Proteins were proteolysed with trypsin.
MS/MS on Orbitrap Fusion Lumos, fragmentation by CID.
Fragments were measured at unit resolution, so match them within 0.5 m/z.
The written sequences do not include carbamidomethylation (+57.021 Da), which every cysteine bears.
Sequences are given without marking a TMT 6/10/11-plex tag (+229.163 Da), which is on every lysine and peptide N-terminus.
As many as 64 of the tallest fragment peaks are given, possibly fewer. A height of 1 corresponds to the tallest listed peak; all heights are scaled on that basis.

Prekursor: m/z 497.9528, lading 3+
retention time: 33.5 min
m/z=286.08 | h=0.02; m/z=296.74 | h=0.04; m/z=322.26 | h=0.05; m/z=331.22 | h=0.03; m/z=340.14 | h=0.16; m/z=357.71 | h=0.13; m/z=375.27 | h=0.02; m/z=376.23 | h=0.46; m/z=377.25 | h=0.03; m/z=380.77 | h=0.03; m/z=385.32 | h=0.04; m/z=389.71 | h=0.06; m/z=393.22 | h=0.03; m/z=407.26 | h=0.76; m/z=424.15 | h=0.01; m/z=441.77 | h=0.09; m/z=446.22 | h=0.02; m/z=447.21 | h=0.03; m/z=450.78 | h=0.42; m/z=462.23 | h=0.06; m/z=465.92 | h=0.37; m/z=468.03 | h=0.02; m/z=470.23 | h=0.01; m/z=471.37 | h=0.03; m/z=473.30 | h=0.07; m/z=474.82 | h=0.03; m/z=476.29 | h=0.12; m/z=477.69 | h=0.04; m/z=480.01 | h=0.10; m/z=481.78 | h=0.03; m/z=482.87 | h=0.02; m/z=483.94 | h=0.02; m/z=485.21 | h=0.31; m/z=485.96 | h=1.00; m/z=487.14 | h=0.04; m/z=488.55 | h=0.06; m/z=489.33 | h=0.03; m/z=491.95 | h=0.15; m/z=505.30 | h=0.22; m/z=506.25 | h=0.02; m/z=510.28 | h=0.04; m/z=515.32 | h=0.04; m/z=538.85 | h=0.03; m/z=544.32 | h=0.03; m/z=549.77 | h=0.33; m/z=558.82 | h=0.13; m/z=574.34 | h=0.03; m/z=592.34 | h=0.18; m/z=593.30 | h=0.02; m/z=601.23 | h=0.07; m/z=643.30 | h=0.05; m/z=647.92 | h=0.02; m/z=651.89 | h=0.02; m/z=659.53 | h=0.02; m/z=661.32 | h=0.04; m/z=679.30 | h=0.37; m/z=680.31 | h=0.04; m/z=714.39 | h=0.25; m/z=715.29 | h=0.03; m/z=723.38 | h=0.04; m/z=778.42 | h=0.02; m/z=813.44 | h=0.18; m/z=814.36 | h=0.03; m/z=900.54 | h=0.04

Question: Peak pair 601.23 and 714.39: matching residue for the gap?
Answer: A residue mass of 113.08, that of leucine or isoleucine (L/I), matches the observed gap of 113.16.

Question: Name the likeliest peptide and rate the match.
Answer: ADGQLVSSEK
Reliability: 0.99

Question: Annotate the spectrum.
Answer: 340.14 = y4^2, 357.71 = b5^2, 376.23 = y1, 377.25 = y1 iso1, 389.71 = y5^2, 407.26 = b6^2, 441.77 = b7-18^2, 450.78 = b7^2, 473.30 = b3, 485.21 = b8-18^2, 491.95 = p-18^3, 505.30 = y2, 506.25 = y2 iso1, 510.28 = y7^2, 538.85 = y8^2, 549.77 = b9-18^2, 558.82 = b9^2, 574.34 = y3-18, 592.34 = y3, 593.30 = y3 iso1, 601.23 = b4, 661.32 = y4-18, 679.30 = y4, 680.31 = y4 iso1, 714.39 = b5, 715.29 = b5 iso1, 778.42 = y5, 813.44 = b6, 814.36 = b6 iso1, 900.54 = b7

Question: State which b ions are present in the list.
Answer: b3, b4, b5, b6, b7 and b9.

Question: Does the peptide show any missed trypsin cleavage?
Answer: Count: 0.

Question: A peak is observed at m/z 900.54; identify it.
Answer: The ion observed at m/z 900.54 is b7. It represents the first 7 residues (ADGQLVS), charge 1+.

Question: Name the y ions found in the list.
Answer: y1, y2, y3, y4, y5, y7 and y8.